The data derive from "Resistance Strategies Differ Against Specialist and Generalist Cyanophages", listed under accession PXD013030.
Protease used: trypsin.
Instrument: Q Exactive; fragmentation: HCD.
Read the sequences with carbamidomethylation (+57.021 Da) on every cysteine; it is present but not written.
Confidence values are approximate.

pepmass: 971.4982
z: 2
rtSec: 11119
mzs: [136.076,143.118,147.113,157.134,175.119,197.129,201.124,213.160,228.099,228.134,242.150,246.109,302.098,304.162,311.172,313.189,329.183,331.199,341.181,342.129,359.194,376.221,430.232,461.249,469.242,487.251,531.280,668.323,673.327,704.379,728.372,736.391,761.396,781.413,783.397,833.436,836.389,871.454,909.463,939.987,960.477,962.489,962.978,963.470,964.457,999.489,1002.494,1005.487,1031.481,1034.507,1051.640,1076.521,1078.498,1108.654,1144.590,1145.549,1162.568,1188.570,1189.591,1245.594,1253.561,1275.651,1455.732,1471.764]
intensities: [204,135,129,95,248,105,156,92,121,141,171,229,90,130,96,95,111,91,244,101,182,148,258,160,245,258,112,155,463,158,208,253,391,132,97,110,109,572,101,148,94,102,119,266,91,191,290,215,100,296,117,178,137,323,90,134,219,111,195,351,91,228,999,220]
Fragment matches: 147.113 (y1 +K), 871.454 (y8), 1002.494 (y9 +M), 1188.570 (y10 +W), 1245.594 (y11 +G), 1455.732 (y13 +PI), 728.372 (y13++), 246.109 (b3 +TGS), 359.194 (b4 +L), 487.251 (b5 +Q), 783.397 (y14-H2O++), 228.099 (b3-H2O), 341.181 (b4-H2O), 469.242 (b5-H2O), 331.199 (a4), 962.489 (precursor-H2O++), 962.978 (precursor-NH3++), 311.172 (int(PNV)), 329.183 (int(SLQ))
Peptide: TGSLQPIGWMPNVDEAVK
Reliability: fairly confident
Molecular formula: C86H136N22O27S
Monoisotopic mass: 1940.9666 Da
Backbone bonds with an ion: 8 of 17
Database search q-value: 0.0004
Neutral mass: 1940.982 Da
Order not shown by the fragments: T1-S3, P6-I7, P11-V17